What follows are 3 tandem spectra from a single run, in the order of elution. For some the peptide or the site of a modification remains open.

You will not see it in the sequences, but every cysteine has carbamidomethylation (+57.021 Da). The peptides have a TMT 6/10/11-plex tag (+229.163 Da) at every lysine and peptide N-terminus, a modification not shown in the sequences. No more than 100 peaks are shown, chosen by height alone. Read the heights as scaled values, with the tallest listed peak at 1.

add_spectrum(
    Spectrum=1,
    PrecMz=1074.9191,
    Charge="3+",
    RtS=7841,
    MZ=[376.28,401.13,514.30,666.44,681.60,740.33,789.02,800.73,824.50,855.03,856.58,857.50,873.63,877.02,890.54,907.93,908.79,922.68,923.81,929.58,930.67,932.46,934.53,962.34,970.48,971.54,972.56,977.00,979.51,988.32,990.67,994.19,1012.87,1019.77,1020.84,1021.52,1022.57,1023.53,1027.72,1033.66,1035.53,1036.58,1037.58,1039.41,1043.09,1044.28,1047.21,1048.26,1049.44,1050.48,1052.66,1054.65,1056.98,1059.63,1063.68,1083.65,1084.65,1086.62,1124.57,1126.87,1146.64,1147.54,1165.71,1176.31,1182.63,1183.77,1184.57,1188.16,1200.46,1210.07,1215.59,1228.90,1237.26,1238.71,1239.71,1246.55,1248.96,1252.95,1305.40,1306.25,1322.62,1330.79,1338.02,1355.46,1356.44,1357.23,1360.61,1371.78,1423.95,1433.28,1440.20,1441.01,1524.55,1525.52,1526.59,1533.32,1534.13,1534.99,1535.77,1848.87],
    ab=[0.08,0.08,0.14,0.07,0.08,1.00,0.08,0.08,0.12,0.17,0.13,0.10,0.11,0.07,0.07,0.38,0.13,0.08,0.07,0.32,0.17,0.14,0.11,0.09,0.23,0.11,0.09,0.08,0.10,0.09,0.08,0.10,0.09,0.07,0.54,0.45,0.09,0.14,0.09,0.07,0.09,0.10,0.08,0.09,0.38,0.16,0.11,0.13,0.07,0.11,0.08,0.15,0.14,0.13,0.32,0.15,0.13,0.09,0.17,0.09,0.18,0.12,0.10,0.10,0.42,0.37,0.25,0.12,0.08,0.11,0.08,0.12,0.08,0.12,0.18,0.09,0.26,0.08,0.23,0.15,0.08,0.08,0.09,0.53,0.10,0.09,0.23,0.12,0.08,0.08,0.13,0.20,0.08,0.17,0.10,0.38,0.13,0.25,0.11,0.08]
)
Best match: NGIVNENIVPEGYDFVFRPISANAK selected as M+1 (0.95)
Formula: C141[13C]8H231N35[15N]2O42; Organism: Homo sapiens
Labelled peaks: 376.28 -> y(1) | 401.13 -> b(2) | 514.30 -> b(3) | 666.44 -> y(10)++ | 740.33 -> y(11)++ | 856.58 -> b(6) | 907.93 -> y(14)++ | 929.58 -> y(7) | 930.67 -> y(7) iso1 | 970.48 -> b(7) | 971.54 -> b(7) iso1 | 1020.84 -> y(16)++ | 1083.65 -> b(8) | 1084.65 -> b(8) iso1 | 1126.87 -> y(18)++ | 1165.71 -> b(9)-NH3 | 1182.63 -> b(9) | 1215.59 -> y(9)-NH3 | 1305.40 -> y(21)++ | 1423.95 -> b(24)++ | 1440.20 -> y(24)++

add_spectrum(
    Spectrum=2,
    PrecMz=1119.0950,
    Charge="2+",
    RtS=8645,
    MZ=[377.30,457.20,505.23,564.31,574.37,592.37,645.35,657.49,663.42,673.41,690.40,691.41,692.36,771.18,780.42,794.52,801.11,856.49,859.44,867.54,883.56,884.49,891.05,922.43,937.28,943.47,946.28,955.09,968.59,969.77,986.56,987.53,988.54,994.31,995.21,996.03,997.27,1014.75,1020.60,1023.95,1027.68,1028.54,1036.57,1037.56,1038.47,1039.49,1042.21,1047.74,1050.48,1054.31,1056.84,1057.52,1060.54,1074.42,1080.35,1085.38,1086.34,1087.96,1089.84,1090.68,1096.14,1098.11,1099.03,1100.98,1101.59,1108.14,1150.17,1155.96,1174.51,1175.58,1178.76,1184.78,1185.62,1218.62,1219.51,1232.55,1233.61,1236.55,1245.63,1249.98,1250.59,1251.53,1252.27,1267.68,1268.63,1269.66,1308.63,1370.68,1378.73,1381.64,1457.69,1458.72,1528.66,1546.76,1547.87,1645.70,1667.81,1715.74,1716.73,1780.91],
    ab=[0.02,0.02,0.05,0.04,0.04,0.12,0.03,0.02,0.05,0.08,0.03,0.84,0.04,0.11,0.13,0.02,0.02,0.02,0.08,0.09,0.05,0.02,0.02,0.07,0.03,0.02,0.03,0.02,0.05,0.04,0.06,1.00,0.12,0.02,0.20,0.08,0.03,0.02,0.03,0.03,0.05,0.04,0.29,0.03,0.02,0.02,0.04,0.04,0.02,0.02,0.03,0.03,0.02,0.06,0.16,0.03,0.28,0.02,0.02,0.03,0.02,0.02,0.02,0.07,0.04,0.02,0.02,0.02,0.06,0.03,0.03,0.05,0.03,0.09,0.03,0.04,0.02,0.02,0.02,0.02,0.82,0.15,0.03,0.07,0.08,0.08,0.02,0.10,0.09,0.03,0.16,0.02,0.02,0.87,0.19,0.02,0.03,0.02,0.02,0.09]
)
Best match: FQSVPAQPGQTSPLLQYF (0.99)
Formula: C102[13C]4H158N23[15N]O29; Organism: Homo sapiens
Labelled peaks: 377.30 -> b(1) | 457.20 -> y(3) | 505.23 -> b(2) | 564.31 -> a(3) | 574.37 -> b(3)-H2O | 592.37 -> b(3) | 663.42 -> a(4) | 673.41 -> b(4)-H2O | 691.41 -> b(4) | 692.36 -> b(4) iso1 | 780.42 -> y(6) | 859.44 -> b(6) | 867.54 -> y(7) | 968.59 -> y(8) | 969.77 -> y(8) iso1 | 987.53 -> b(7) | 988.54 -> b(7) iso1 | 1232.55 -> y(11)-H2O | 1250.59 -> y(11) | 1251.53 -> y(11) iso1 | 1269.66 -> b(10) | 1370.68 -> b(11) | 1378.73 -> y(12) | 1457.69 -> b(12) | 1458.72 -> b(12) iso1 | 1546.76 -> y(14) | 1547.87 -> y(14) iso1 | 1667.81 -> b(14) | 1780.91 -> b(15)

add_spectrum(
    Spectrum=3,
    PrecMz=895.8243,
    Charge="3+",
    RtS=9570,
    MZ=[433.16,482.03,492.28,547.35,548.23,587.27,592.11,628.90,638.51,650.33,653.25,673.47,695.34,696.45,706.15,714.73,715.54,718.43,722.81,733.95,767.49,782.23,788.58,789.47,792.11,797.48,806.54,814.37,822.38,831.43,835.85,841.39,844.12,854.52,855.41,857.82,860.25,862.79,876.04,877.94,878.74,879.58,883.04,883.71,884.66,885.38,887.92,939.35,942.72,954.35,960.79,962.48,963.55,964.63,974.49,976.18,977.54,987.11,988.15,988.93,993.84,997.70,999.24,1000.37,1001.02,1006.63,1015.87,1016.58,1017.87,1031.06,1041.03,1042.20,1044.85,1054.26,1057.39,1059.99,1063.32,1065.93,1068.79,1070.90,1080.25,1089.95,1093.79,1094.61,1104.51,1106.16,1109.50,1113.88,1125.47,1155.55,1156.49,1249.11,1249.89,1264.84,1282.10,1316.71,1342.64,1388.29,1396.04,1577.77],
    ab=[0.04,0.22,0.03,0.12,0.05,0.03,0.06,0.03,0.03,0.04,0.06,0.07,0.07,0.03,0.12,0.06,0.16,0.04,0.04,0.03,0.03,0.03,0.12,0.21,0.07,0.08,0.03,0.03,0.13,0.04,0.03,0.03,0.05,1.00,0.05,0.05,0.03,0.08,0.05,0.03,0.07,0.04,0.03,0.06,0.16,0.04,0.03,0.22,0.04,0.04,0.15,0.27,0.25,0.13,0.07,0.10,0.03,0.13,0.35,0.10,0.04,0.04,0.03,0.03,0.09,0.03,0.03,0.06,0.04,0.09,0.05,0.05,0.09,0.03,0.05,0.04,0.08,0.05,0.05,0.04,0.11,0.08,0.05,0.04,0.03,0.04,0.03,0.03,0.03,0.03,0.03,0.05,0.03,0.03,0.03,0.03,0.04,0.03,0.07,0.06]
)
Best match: EEALSTGGLDLIFM(+15.99)PGLGFDK selected as M+1 (0.75)
Labelled peaks: 482.03 -> y(7)++ | 638.51 -> y(3) | 695.34 -> y(4) | 696.45 -> y(4) iso1 | 706.15 -> b(12)-H2O++ | 788.58 -> b(13)++ | 884.66 -> y(14)++ | 939.35 -> b(16)++ | 962.48 -> y(7) | 974.49 -> b(8) | 1109.50 -> y(8)

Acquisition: Material from Homo sapiens was analysed. Sample details: fraction: 18. Digestion protease: trypsin. Tandem mass spectra were obtained on Orbitrap Fusion Lumos by means of CID fragmentation. MS2 resolution: low (0.5 m/z tolerance).